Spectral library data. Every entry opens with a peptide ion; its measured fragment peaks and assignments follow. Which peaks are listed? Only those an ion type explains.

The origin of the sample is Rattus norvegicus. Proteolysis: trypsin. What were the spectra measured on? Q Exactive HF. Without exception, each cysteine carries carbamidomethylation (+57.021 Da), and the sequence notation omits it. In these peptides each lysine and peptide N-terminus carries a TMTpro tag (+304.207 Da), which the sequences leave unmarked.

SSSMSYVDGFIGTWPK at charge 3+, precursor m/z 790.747
120.081 ... 49 [Imm-F]
136.076 ... 60 [Imm-Y]
159.092 ... 23 [Imm-W]
305.215 ... 17 [tag ion]
451.320 ... 66 [y1]
548.373 ... 100 [y2]
654.347 ... 10 [y9-17^2]
697.352 ... 13 [b4]
734.452 ... 10 [y3]
766.374 ... 27 [b5-18]
784.384 ... 27 [b5]
892.528 ... 11 [y5]
929.436 ... 20 [b6-18]
947.447 ... 34 [b6]
1046.515 ... 19 [b7]
1161.543 ... 14 [b8]
1218.563 ... 29 [b9]
1365.633 ... 12 [b10]
Estimated probability: 99%

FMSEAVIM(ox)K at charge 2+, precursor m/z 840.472
120.081 ... 35 [Imm-F]
305.215 ... 63 [tag ion]
424.288 ... 16 [a1]
451.320 ... 100 [y1]
452.283 ... 43 [b1]
534.357 ... 42 [y2-64]
583.324 ... 22 [b2]
598.355 ... 15 [y2]
647.442 ... 38 [y3-64]
670.356 ... 15 [b3]
799.399 ... 45 [b4]
817.547 ... 16 [y5-64]
870.435 ... 76 [b5]
969.504 ... 99 [b6]
1054.594 ... 21 [a7]
1082.589 ... 56 [b7]
Estimated probability: 99%